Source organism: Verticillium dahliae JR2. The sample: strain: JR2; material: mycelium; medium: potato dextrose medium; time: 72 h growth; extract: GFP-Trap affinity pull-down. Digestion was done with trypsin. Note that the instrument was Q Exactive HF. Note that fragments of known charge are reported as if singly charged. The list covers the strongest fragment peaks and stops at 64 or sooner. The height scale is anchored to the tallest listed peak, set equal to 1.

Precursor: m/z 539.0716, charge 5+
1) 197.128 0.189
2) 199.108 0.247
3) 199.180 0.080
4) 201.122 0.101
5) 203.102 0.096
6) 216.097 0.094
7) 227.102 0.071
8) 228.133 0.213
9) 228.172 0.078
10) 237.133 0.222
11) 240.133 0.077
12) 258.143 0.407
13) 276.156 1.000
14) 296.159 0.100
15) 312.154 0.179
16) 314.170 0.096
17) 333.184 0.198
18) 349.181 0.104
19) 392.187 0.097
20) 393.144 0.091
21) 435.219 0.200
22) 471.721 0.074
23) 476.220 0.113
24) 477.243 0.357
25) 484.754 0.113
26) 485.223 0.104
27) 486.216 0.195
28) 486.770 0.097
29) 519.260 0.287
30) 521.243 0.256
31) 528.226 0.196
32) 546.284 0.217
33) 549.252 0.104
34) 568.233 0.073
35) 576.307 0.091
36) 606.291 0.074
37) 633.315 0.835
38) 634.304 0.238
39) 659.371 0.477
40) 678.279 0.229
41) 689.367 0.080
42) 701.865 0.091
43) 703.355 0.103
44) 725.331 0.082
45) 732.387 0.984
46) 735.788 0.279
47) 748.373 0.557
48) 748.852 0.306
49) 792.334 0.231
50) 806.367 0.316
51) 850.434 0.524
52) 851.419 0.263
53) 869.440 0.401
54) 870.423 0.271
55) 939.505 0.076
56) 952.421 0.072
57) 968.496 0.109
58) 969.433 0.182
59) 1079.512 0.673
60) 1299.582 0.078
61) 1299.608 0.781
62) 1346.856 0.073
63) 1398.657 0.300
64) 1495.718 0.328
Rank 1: VKPEHANEKYPVDTDVHVNWTGR
Certainty: very likely
Elemental formula: C119H179N35O37 | Precursor mass error: +0.6 ppm | Cleavages seen: 10 of 22 | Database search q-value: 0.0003 | Neutral mass: 2690.322 Da
Labelled peaks:
y6: 732.387
y5: 633.315
y11: 1299.608
y13(2+): 748.373
y7: 869.440
y13: 1495.718
y12: 1398.657
y4: 519.260
y7-18: 851.419
int(PEHANE): 678.279
y7(2+): 435.219
y3: 333.184
int(PVDTD): 528.226
int(PVD): 312.154
y8(2+): 484.754
y8: 968.496
b2: 228.172